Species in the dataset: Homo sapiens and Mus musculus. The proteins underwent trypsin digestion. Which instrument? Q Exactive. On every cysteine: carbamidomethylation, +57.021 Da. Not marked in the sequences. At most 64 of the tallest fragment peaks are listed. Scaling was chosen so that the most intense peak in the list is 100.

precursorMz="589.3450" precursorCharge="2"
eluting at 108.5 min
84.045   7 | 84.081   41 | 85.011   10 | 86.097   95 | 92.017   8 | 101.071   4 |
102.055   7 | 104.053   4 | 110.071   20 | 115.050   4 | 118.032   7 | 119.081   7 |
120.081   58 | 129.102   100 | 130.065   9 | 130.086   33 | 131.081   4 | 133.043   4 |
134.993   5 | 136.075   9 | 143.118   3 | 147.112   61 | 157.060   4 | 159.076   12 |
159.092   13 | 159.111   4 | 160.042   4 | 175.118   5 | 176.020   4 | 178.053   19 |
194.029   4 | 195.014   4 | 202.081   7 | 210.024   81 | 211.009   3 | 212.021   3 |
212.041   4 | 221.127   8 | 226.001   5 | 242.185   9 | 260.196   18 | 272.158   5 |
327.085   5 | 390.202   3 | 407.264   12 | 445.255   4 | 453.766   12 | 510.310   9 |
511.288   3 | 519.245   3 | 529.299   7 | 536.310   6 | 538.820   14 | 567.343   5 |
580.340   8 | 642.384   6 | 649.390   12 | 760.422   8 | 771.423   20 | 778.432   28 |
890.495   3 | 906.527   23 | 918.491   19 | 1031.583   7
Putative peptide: TGLKELEFLK - very high
Modified residues: none; Neutral mass: 1176.675 Da; Order not fixed by the main ion series: none
What each peak is: 129.102 = y1-H2O, 86.097 = immonium L/I, 147.112 = y1, 120.081 = immonium F, 84.081 = immonium K-NH3, 130.086 = y1-NH3, 778.432 = y6, 906.527 = y7, 771.423 = b7, 918.491 = b8, 260.196 = y2, 538.820 = y9++, 159.076 = b2, 407.264 = y3, 453.766 = y7++, 649.390 = y5, 510.310 = y8++, 242.185 = y2-H2O, 760.422 = y6-H2O, 580.340 = precursor-H2O++, 529.299 = b5, 1031.583 = b9, 84.045 = immonium E-H2O, 102.055 = immonium E, 536.310 = y4, 642.384 = b6, 272.158 = b3, 445.255 = y7-NH3++, 131.081 = a2, 511.288 = b5-H2O, 890.495 = a8, 390.202 = LEF internal, 519.245 = ELEF internal